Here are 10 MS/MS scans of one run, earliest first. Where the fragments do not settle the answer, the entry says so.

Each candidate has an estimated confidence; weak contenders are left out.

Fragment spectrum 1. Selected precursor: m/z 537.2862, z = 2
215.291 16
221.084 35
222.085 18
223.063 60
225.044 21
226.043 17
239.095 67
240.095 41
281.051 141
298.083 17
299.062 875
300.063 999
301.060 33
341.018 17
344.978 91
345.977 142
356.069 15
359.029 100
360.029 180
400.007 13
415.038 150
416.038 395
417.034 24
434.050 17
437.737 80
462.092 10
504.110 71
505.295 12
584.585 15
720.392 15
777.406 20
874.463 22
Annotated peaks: 505.295 (y4), 720.392 (y6), 777.406 (y7), 874.463 (y8), 437.737 (y8^2)
ID: GAAPGSQTGK[Lactyl]K - unlikely, 25%; GAAPGSQTGKK[Lactyl] - unlikely, 10%
These differ only in where the modification sits.
Precursor neutral mass: 1072.558 Da

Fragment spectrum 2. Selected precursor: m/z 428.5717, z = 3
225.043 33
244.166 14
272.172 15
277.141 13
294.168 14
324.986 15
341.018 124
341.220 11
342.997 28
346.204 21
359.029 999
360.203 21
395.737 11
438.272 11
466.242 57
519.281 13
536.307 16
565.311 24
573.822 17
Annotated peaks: 466.242 (y4), 565.311 (y5), 573.822 (y9^2), 294.168 (b2), 519.281 (b4), 360.203 (b5^2), 277.141 (b2-NH3)
ID: HRPQK[Lactyl]VGAYR - possible, 40%
Precursor neutral mass: 1282.693 Da

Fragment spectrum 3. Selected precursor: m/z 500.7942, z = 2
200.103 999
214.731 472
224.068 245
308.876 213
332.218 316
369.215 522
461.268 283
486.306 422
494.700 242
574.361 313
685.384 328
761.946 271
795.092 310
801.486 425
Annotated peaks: 461.268 (y3), 574.361 (y4), 801.486 (y6), 200.103 (b2), 685.384 (y5-NH3)
ID: AQVQLNK[Lactyl]K - possible, 40%
Precursor neutral mass: 999.574 Da

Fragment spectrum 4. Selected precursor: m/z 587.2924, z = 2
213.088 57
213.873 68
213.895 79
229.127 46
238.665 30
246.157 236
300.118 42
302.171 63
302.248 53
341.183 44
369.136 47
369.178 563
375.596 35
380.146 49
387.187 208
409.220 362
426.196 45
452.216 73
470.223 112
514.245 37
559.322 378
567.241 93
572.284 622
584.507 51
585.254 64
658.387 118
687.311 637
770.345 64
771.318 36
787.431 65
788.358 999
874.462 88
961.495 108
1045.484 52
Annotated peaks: 559.322 (y4), 658.387 (y5), 787.431 (y6), 874.462 (y7), 961.495 (y8), 213.088 (b2), 300.118 (b3), 369.136 (b4-H2O)
ID: DPSSEVPSK[Lactyl]R - probable, 85%
Modifications: lactylation on K9
Molecular formula: C48H80N14O20
Precursor error: +2.5 ppm
Share of listed intensity explained: 16%
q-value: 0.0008
Precursor neutral mass: 1172.570 Da

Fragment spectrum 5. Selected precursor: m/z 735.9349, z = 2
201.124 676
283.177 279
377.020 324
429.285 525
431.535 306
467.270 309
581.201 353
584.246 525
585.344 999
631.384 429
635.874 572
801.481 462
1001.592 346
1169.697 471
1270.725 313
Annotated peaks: 429.285 (y4), 631.384 (y6), 801.481 (y8), 1001.592 (y9), 1169.697 (y11), 585.344 (y11^2), 1270.725 (y12), 635.874 (y12^2), 201.124 (b2), 283.177 (int PGK)
ID: TVTPAK[Lactyl]AVTTPGKK - possible, 40%
Precursor neutral mass: 1469.855 Da

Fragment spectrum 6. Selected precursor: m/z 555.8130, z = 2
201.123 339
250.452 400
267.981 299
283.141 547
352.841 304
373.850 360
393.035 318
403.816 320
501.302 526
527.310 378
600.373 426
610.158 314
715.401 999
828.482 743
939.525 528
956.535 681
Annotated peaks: 501.302 (y4), 600.373 (y5), 715.401 (y6), 828.482 (y7), 956.535 (y8), 527.310 (y9^2), 283.141 (b3), 939.525 (y8-NH3)
ID: GPQIDVK[Lactyl]GPK - unlikely, 35%; GPQLDVK[Lactyl]GPK - unlikely, 35%
Mass alone cannot separate the I and L versions.
Precursor neutral mass: 1109.611 Da

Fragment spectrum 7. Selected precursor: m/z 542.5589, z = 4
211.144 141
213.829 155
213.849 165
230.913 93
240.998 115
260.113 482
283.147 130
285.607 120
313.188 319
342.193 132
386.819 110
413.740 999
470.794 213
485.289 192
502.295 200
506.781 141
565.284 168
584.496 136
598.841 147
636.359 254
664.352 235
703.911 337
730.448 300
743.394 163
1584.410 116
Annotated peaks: 506.781 (y8^2), 598.841 (y10^2), 703.911 (y12^2), 565.284 (b5), 283.147 (b5^2), 664.352 (b6), 743.394 (b7-H2O), 636.359 (a6)
ID: RHEAAVPPLAIPSARPEK[Lactyl]R - unlikely, 35%
Precursor neutral mass: 2166.206 Da

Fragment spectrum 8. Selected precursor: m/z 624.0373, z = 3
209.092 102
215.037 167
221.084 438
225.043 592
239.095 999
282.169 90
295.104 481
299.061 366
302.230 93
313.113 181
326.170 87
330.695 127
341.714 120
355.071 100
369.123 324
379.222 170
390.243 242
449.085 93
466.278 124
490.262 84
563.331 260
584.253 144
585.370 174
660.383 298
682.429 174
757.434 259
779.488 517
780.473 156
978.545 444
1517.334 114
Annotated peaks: 585.370 (y4), 682.429 (y5), 341.714 (y5^2), 779.488 (y6), 390.243 (y6^2), 978.545 (b10), 326.170 (int DLP)
ID: LTRPVPAGADLPPPK[Lactyl]IR - possible, 40%
Precursor neutral mass: 1869.090 Da

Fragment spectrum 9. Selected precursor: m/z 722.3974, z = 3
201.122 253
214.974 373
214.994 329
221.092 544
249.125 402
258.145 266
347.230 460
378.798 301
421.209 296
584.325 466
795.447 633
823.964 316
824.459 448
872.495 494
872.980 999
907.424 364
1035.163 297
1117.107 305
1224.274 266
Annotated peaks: 347.230 (y2), 795.447 (y13^2), 823.964 (y14^2), 872.495 (y15^2), 221.092 (b2), 421.209 (b4), 258.145 (int GLS), 824.459 (y14^2+i)
ID: YGLSPGPVTESTRPVYLK[Lactyl]K at M+1 - possible, 40%
Precursor neutral mass: 2164.170 Da (M+1 peak)

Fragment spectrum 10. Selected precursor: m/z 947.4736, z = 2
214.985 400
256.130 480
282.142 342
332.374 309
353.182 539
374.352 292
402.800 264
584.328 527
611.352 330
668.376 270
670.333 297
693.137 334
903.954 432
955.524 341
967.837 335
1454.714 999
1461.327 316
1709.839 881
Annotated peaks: 611.352 (y5), 668.376 (y6), 955.524 (y8), 1454.714 (y12), 1709.839 (y15), 903.954 (y16^2), 282.142 (b3), 353.182 (b4), 670.333 (y11-H2O^2), 256.130 (int PAS)
ID: SPPASPESWK[Lactyl]SGPPELR - probable, 85%
Modifications: lactylation on K10
Molecular formula: C84H128N22O28
Precursor error: +3.1 ppm
Share of listed intensity explained: 64%
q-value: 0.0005
Precursor neutral mass: 1892.933 Da

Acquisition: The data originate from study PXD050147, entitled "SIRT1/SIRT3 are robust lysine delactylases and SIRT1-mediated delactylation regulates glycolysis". Species sampled: Homo sapiens. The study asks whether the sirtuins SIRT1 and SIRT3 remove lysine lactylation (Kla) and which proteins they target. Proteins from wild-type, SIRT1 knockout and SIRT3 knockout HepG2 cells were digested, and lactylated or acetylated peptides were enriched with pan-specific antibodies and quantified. Sample details: strain: HepG2; material: cells; health: hepatoblastoma; genotype: wild type; extract: lysine lactylation peptide enrichment (pan anti-Kla). Digestion protease: trypsin. These are HCD spectra acquired on Q Exactive HF.